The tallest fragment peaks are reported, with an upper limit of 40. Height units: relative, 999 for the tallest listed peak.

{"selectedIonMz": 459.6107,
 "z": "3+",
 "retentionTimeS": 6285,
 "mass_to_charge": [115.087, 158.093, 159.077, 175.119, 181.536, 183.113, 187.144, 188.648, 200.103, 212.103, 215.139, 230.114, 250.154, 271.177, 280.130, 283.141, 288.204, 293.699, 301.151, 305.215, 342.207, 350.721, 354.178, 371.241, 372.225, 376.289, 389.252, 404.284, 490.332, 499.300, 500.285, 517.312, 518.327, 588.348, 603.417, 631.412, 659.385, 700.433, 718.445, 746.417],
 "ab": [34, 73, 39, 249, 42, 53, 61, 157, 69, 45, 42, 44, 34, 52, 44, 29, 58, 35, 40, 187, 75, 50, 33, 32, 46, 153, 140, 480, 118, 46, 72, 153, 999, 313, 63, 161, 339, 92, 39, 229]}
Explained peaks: 175.119 = y1 | 288.204 = y2 | 389.252 = y3 | 517.312 = y4 | 588.348 = y5 | 659.385 = y6 | 746.417 = y7 | 404.284 = b1 | 518.327 = b2 | 631.412 = b3 | 718.445 = b4 | 158.093 = y1-NH3 | 271.177 = y2-NH3 | 371.241 = y3-H2O | 372.225 = y3-NH3 | 499.300 = y4-H2O | 500.285 = y4-NH3 | 250.154 = y4-H2O^2+ | 700.433 = b4-H2O | 376.289 = a1 | 490.332 = a2 | 603.417 = a3 | 159.077 = int(SA) | 187.144 = int(TL-CO) | 200.103 = int(AQ) | 212.103 = int(QT-H2O) | 215.139 = int(TL) | 230.114 = int(QT) | 283.141 = int(AQT-H2O) | 301.151 = int(AQT) | 305.215 = tag ion
Candidate sequences:
* [+304.2071]-VNLSAAQTLR (99%)
Molecular formula: C53[13C]7H106N16[15N]2O18; Monoisotopic mass: 1375.8108 Da; Explained intensity: 90%; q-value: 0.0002; Organism: Mus musculus

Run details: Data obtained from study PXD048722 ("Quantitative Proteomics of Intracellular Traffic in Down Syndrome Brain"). Taxon: Mus musculus. Sample details: strain: Ts65Dn x B6C3F1 offspring; material: cerebral cortex synaptic fraction; extract: Triton-insoluble synaptic fraction. enzyme=trypsin. MS used: Orbitrap Fusion.